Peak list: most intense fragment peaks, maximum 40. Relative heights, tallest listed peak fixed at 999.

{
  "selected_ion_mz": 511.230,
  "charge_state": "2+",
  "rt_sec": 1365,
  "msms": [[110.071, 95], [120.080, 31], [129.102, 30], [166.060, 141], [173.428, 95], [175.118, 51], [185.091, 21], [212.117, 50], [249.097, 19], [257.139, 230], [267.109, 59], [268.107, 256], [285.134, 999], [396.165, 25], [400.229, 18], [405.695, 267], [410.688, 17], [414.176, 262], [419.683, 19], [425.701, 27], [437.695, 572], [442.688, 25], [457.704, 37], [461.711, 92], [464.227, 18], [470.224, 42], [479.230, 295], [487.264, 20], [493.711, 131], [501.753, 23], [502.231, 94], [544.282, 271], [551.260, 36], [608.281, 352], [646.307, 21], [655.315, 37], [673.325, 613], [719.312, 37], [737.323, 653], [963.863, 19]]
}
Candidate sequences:
1. FHEGSAAM[Oxidation]R (prob. 99%)
Mods: oxidation on M8; Formula: C42H64N14O14S; Calculated monoisotopic mass: 1020.4447 Da; Share of listed intensity explained: 81%; Cleavages seen: 6 of 8; Observed mass: 1020.445 Da; Order not shown by the fragments: A6-M8
Labelled peaks: 175.118 y(1), 464.227 y(4), 551.260 y(5), 608.281 y(6), 737.323 y(7), 437.695 y(8)^2+, 285.134 b(2), 414.176 b(3), 400.229 y(4)-64, 487.264 y(5)-64, 544.282 y(6)-64, 673.325 y(7)-64, 719.312 y(7)-18, 405.695 y(8)-64^2+, 396.165 b(3)-18, 257.139 a(2), 479.230 parent-64^2+, 249.097 internal HE-18, 267.109 internal HE, 110.071 H immonium, 120.080 F immonium

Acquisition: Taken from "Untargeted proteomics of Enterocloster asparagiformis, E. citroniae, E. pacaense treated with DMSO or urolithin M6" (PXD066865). Conditions of this sample: material: cell lysate; treatment: vehicle (DMSO); time: 4 h. The proteins were cleaved with trypsin. The experiment used Orbitrap Fusion as its mass spectrometer.